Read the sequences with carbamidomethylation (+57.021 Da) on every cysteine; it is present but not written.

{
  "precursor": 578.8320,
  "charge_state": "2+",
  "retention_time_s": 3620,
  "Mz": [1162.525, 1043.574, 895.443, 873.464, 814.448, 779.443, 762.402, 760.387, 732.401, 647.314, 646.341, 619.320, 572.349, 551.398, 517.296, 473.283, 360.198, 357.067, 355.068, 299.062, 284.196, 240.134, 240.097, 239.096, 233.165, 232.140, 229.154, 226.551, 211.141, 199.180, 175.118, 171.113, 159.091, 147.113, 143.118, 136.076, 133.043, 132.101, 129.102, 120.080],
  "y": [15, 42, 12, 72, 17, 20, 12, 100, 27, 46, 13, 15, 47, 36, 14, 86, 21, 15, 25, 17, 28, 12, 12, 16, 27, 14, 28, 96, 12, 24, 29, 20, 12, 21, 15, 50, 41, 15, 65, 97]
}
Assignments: y1 (147.113) | y4 (517.296) | y5 (646.341) | y6 (760.387) | y7 (873.464) | y9 (1043.574) | b2 (171.113) | b3 (284.196) | y1-H2O (129.102) | a2 (143.118)
Peptide: LGILNEQELK, probability 99%
Calculated monoisotopic mass: 1155.6499 Da
Matched intensity: 30%
Bond coverage: 7 of 9
Source protein: tRNA threonylcarbamoyladenosine biosynthesis protein TsaE (CBS1_09170, A0ABX5QTL4)
Protein's organism: Fervidobacterium changbaicum
Neutral mass: 1155.649 Da
Stretches of unproven order: Q7-L9

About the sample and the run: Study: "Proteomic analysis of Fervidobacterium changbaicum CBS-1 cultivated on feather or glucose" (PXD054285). organism=Fervidobacterium changbaicum. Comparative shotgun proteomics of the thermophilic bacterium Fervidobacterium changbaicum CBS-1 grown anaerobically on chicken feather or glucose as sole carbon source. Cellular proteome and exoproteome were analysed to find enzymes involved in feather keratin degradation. The digestion used trypsin. Mass spectrometer used: Orbitrap Exploris 480.